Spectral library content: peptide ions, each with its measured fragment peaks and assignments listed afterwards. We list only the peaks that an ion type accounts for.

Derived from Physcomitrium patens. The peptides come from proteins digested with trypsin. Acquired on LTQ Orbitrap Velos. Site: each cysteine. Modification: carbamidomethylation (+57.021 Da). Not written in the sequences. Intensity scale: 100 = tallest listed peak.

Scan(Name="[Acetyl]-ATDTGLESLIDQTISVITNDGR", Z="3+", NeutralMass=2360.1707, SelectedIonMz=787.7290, MZ=[470.185,488.195,562.254,601.273,675.339,774.409,799.347,861.438,974.519,1075.570,1203.621,1318.653,1431.736], height=[19,9,20,4,39,22,4,100,35,29,17,43,23], assignment=["b5-H2O","b5","y5","b6","y6","y7","b8-H2O","y8","y9","y10","y11","y12","y13"])
Probability correct: 99%